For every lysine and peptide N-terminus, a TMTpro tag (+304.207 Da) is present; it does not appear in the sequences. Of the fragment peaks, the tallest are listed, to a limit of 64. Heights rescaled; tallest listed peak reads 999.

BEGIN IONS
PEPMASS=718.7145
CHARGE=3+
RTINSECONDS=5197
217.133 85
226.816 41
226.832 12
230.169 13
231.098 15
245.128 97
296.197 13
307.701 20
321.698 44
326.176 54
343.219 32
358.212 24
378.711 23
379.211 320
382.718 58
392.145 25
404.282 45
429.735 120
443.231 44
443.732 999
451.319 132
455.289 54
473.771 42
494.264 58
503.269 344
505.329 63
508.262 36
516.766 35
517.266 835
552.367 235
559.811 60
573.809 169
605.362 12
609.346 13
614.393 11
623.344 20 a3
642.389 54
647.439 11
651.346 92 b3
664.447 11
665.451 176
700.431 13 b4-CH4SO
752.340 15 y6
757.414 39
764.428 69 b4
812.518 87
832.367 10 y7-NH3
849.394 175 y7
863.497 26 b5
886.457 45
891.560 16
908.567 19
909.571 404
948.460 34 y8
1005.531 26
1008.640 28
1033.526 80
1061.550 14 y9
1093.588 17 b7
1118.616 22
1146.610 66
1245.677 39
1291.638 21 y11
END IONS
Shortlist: {"M(+15.99)AQLVTELVPTMDMVR": "fairly high"}
Elemental formula: C86[13C]7H161N21[15N]2O28S3
Precursor error: -0.1 ppm
Matched intensity: 9%
Bond coverage: 7 of 15
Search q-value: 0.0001
Another precursor seems to contribute: VTHDEFLVPFLTK [z=3] - y1 451.319, b2 505.329, y2 552.367, b3 642.389, y3 665.451, b4 757.414, y4 812.518, b5 886.457, y5 909.571, y6 1008.640, b6 1033.526, b7 1146.610, b8 1245.677

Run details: The proteins underwent trypsin digestion. MS/MS acquired on Orbitrap Fusion Lumos.